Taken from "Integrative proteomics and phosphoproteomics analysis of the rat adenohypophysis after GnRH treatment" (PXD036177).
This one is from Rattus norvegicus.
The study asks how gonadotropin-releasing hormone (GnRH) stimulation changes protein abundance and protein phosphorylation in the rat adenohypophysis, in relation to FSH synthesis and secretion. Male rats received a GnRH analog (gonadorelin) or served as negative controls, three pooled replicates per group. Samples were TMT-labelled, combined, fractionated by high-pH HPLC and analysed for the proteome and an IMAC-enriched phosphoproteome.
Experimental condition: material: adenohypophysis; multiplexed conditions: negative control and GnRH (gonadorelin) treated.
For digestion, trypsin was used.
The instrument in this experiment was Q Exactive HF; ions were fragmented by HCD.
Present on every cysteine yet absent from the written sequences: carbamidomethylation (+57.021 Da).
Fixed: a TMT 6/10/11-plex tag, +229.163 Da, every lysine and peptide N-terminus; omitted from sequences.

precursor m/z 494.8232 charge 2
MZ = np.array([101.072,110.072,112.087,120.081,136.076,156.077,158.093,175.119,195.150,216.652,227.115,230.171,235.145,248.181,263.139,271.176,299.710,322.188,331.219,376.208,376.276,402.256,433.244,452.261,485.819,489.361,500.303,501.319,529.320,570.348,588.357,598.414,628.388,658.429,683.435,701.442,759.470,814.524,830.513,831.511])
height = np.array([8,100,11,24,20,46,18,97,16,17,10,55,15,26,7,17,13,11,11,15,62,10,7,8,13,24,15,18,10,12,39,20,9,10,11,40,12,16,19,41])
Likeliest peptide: TAVSLLR, probability 99%
Modifications: only the fixed ones
Chemical formula: C41[13C]4H82N11[15N]O12
Precursor error: +3.9 ppm
Share of listed intensity explained: 39%
Cleavages seen: 5 of 6
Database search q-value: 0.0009
Protein: Plakophilin-2 (Pkp2, F1M7L9)
Position in protein: 681-687
Organism: Rattus norvegicus
Residues the ladder does not order: V3-S4
Peak identities: 112.087 (imm R-NH3), 158.093 (y1-NH3), 175.119 (y1), 230.171 (whole tag), 271.176 (y2-NH3), 331.219 (b1), 402.256 (b2), 485.819 (p-H2O 2+), 570.348 (b4-H2O), 588.357 (b4), 658.429 (y6), 683.435 (b5-H2O), 701.442 (b5), 814.524 (b6)